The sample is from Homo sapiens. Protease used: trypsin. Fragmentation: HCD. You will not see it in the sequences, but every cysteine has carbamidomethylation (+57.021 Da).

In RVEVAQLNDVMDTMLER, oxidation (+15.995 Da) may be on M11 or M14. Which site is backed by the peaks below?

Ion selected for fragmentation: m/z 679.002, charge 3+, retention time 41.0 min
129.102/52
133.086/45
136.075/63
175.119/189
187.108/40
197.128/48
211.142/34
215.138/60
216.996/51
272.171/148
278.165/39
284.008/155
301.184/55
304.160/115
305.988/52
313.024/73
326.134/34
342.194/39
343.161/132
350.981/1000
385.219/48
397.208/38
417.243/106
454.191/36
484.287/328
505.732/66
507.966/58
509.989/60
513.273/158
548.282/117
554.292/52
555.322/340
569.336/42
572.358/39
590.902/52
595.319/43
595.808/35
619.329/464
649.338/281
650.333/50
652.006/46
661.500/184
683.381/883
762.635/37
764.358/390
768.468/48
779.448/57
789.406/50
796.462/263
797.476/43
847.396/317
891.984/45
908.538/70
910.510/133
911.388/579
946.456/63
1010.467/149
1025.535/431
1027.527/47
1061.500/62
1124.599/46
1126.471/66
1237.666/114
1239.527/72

The assignment to M11 agrees with y4 at 548.282, y5 at 649.338 and y6 at 764.358, while the assignment to M14 does not. M11 bears the modification, and the peptide is RVEVAQLNDVM[Oxidation]DTMLER.

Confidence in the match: 99%
Peak identities: 175.119 y1; 278.165 b5^2; 304.160 y2; 342.194 b6^2; 343.161 internal-LND; 385.219 b3; 417.243 y3; 484.287 b4; 505.732 y8^2; 513.273 b9^2; 548.282 y4; 554.292 b10-NH3^2; 555.322 b5; 649.338 y5; 683.381 b6; 764.358 y6; 768.468 a7; 779.448 b7-NH3; 796.462 b7; 847.396 y7-CH4SO; 910.510 b8; 911.388 y7; 1010.467 y8; 1025.535 b9; 1124.599 b10; 1239.527 y10